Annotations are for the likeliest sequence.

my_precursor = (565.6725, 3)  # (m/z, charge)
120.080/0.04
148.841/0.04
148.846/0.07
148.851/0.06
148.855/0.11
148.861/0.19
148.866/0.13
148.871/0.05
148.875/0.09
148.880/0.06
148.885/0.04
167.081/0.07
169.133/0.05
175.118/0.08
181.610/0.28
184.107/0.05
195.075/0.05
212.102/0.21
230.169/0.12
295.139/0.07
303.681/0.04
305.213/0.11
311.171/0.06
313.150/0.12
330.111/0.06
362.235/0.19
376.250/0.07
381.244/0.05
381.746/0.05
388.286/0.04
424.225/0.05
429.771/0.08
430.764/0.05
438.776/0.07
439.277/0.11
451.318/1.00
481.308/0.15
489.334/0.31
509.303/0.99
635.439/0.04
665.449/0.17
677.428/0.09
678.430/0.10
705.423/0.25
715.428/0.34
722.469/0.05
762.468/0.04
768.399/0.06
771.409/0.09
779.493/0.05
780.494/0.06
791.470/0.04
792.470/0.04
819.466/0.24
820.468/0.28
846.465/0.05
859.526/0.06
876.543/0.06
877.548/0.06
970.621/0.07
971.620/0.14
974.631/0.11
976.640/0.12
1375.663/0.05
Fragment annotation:
451.32 → y_1 +K(tmtpro)
665.45 → y_3 +TL
779.49 → y_4 +N
876.54 → y_5 +P
438.78 → y_5++
362.24 → b_1 +(tmtpro)-G
509.30 → b_2 +F
705.42 → b_4 +PV
819.47 → b_5 +N
762.47 → y_4-NH3
381.24 → y_4-H2O++
859.53 → y_5-NH3
429.77 → y_5-H2O++
481.31 → a_2
677.43 → a_4
791.47 → a_5
184.11 → int(NP-CO)
212.10 → int(NP)
295.14 → int(PNT-H2O)
311.17 → int(PVN)
313.15 → int(PNT)
120.08 → immonium F
305.21 → cleaved tag
792.47 → a_5 isotope
877.55 → y_5 isotope
Potential peptides:
  (tmtpro)-GFPVNPNTLK(tmtpro) - 0.99
PTMs: a TMTpro tag on the N-terminus and a TMTpro tag on K10 | Formula: C66[13C]14H129N15[15N]4O20 | Monoisotopic mass: 1694.0012 Da | Share of listed intensity explained: 53% | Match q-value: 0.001 | Source protein: Pleckstrin homology-like domain family B member 2 (PHLDB2, Q86SQ0) | Location: 819-828 | Taxon: Homo sapiens | Residues the ladder does not order: P3-V4, T8-L9

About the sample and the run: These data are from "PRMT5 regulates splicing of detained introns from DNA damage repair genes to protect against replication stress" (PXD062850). Sample species: Homo sapiens. The study asks why Merkel cell carcinoma cells are sensitive to PRMT5 inhibition. Cells were treated with a PRMT5 inhibitor for 4, 8 or 12 days and profiled by multiplexed TMT proteomics, alongside CRISPR screening and transcriptome analysis of detained intron splicing. The sample: material: Merkel cell carcinoma cells. The protease used was trypsin. How were the spectra acquired? On Orbitrap Eclipse, using HCD.